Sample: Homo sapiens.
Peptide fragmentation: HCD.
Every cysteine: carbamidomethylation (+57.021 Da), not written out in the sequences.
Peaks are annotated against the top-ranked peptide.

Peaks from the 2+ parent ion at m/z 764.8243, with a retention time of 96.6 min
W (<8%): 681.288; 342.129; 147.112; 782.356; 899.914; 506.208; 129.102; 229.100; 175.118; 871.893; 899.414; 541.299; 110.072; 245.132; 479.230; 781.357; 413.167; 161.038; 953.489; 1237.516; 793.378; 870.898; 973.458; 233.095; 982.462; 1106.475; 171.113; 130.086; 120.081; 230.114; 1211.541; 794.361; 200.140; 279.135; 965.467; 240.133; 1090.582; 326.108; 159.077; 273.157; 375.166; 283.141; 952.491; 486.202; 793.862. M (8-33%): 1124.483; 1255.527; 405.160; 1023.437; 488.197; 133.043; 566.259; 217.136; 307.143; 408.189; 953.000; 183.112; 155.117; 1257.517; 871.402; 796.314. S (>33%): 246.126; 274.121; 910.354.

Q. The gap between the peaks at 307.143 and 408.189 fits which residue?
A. That is a gap of 101.046, so it matches threonine (T) (residue mass 101.048).

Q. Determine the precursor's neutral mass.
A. Result 1527.634 Da; calc: (m/z − 1.00728) × 2.

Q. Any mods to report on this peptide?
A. No modification to report.

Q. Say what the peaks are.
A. y1 +K = 147.112, y2 +C = 307.143, y3 +T = 408.189, y4 +A = 479.230, y5 +S = 566.259, y6 +D = 681.288, y7 +D = 796.314, y8 +N = 910.354, y9 +I = 1023.437, y10 +T = 1124.483, y11 +M = 1255.527, b2 +CL = 274.121, b3 +M = 405.160, b4 +T = 506.208, y1-18 = 129.102, y1-17 = 130.086, y10-18 = 1106.475, y11-18 = 1237.516, b4-18 = 488.197, a1 = 133.043, a2 = 246.126, SA internal = 159.077, LM-28 internal = 217.136, MT internal = 233.095, LM internal = 245.132

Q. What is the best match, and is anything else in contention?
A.
1) CLMTINDDSATCK, probability 0.99